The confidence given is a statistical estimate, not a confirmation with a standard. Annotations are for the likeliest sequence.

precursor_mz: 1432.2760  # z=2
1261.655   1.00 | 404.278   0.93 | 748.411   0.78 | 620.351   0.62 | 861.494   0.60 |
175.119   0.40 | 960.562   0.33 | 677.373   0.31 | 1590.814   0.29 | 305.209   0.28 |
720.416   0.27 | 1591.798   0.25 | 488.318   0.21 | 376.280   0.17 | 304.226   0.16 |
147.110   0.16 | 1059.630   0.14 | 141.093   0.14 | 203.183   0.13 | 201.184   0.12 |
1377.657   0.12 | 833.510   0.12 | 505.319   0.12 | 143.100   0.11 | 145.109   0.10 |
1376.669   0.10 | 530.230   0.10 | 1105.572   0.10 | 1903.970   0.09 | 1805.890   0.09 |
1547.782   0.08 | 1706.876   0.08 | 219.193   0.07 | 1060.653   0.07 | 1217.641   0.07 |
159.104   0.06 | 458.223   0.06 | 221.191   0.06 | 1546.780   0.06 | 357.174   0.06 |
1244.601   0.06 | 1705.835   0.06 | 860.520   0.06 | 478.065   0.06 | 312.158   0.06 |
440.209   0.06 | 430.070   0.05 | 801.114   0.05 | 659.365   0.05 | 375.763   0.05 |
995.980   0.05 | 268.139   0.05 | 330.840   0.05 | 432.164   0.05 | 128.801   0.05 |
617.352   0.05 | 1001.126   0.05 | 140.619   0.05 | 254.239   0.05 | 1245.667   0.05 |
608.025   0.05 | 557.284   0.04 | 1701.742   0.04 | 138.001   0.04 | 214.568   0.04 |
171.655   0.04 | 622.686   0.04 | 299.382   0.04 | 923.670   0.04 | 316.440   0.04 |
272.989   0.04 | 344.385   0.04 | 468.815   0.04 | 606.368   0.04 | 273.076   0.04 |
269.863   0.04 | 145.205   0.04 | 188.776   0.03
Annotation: 175.12 (y1+); 305.21 (intact tag); 357.17 (int(DGAL)); 376.28 (a1+); 404.28 (b1+); 458.22 (int(VQTE)); 488.32 (y4+); 505.32 (b2+); 617.35 (y5+); 620.35 (b3+); 659.37 (b4-H2O+); 677.37 (b4+); 720.42 (a5+); 748.41 (b5+); 861.49 (b6+); 960.56 (b7+); 1059.63 (b8+); 1105.57 (y9+); 1261.66 (y11+); 1376.67 (y12+); 1590.81 (y14+); 1705.84 (y15+); 1903.97 (y17+)
Best candidate: [iTRAQ8plex]-VTDGALVVVDTIDGVC[Carbamidomethyl]VQTETVLR
Chance of being right: 0.99
Competing matches: none close
Modifications: an iTRAQ 8-plex tag on the N-terminus and carbamidomethylation on C16 | Formula: C116[13C]7H211N32[15N]O42S | Monoisotopic mass: 2862.5315 Da | Precursor mass error: +2.1 ppm | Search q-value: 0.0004 | Protein: Tr-type G domain-containing protein (PTTT1_LOCUS10886, A0A8J9X1A3) | Taxon: Phaeodactylum tricornutum | Neutral mass: 2862.537 Da | Order not fixed by the main ion series: T11-I12, G14-V15, C16-T19, T21-L23

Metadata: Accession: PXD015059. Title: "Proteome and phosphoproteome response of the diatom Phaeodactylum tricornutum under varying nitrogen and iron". The biological source of the sample is Phaeodactylum tricornutum. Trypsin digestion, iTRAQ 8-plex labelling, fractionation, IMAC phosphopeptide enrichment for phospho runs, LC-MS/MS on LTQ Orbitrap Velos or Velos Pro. Recorded for this sample: material: cells. Digestion protease: trypsin. What were the spectra measured on? LTQ Orbitrap Velos.